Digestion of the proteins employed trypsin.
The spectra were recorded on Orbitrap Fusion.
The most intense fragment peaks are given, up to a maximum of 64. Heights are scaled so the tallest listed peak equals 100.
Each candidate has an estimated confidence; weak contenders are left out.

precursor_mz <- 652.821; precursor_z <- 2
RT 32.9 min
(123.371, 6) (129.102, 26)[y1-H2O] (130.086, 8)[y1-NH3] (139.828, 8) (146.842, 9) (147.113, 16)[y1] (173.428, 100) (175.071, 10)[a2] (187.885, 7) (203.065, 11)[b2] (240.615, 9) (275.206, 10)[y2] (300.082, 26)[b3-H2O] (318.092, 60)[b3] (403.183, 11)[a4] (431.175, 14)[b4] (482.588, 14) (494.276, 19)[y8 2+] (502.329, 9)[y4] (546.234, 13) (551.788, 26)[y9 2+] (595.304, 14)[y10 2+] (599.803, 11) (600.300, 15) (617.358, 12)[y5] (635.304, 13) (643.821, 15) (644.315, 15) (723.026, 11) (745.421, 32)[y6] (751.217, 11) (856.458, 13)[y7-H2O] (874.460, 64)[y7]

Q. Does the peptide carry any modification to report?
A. Nope.

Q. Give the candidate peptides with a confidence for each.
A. DSDIEQDQVKK
Probability: 99%
Next best: none in contention

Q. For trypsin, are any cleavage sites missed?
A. 1 left uncut: after K10.

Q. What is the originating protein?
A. DNA alkylation repair enzyme (CLOSTASPAR_02364, C0CZD7, [Clostridium] asparagiforme), residues 175 to 185.